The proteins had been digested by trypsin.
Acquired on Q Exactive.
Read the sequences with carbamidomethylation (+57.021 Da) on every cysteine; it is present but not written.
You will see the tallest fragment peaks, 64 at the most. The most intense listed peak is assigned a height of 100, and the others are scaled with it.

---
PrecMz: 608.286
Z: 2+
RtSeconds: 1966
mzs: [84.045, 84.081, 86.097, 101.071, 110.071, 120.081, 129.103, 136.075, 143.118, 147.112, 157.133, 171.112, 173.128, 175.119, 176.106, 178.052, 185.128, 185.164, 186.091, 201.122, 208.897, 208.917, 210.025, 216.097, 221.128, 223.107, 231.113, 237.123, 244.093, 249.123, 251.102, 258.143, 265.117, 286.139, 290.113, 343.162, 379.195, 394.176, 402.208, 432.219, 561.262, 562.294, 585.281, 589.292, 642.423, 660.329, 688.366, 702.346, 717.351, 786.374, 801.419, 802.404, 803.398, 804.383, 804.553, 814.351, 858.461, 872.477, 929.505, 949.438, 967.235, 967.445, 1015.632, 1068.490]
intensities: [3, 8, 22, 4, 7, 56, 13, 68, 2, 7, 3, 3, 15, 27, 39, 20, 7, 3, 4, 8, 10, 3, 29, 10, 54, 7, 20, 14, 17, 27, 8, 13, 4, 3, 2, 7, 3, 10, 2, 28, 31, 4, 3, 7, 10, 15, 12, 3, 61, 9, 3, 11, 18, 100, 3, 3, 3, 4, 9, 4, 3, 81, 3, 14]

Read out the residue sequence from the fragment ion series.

For precursor m/z 608.286 and charge 2+: neutral mass 1214.557 Da.

With water plus a proton (19.018) as the starting point, the y ladder from the C-terminus reads:
y1 175.119: +156.101 = R
y 432.219: +257.100 = perhaps A + W, or C(+57.02) + P, or E + Q (order unknown)
y 561.262: +129.043 = E
y 660.329: +99.067 = V
y 717.351: +57.022 = G
y 804.383: +87.032 = S
y 967.445: +163.062 = Y
y 1068.490: +101.045 = T
Remainder from the last y ion to MH+: 147.07 = F

What the steps support is FTYSGVE<gap 257.100>R; they leave the rest open.

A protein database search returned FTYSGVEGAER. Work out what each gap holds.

GAE weighs 257.101, for the gap of 257.100.
Whole peptide: calculated 1214.557 Da, measured 1214.557.

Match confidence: 99%
Explained peaks: 175.119 -> y1, 432.219 -> y4, 561.262 -> y5, 660.329 -> y6, 717.351 -> y7, 804.383 -> y8, 967.445 -> y9, 1068.490 -> y10, 249.123 -> b2, 786.374 -> y8-H2O, 949.438 -> y9-H2O, 231.113 -> b2-H2O, 394.176 -> b3-H2O, 221.128 -> a2, 223.107 -> internal YS-CO, 237.123 -> internal TY-CO, 251.102 -> internal YS, 265.117 -> internal TY, 286.139 -> internal GVE, 343.162 -> internal GVEG, 84.045 -> immonium E-H2O, 120.081 -> immonium F, 136.075 -> immonium Y